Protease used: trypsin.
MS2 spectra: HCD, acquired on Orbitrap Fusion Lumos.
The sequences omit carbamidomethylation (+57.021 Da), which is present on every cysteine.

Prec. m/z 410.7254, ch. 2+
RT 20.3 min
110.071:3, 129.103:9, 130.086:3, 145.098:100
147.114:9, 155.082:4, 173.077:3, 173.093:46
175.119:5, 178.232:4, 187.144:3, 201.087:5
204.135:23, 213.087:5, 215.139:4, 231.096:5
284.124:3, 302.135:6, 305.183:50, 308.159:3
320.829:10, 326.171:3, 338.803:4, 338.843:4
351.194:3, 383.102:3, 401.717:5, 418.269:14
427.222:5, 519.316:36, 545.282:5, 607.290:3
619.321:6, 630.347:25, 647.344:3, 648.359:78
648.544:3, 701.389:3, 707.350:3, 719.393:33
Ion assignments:
147.114 → y1
204.135 → y2
305.183 → y3
418.269 → y4
519.316 → y5
648.359 → y6
719.393 → y7
173.093 → b2
302.135 → b3
129.103 → y1-H2O
130.086 → y1-NH3
630.347 → y6-H2O
701.389 → y7-H2O
351.194 → y7-H2O^2
155.082 → b2-H2O
284.124 → b3-H2O
145.098 → a2
401.717 → prec-H2O^2
187.144 → int. TI-CO
201.087 → int. AE
213.087 → int. ET-H2O
215.139 → int. TI
231.096 → int. ET
Possible identities:
- TAETITGK, 0.99
Modifications: none; Mass error: +3.0 ppm; Matched intensity: 87%; Cleavages seen: 7 of 7; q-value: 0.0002; Precursor neutral mass: 819.436 Da; Residues whose order the peaks leave open: none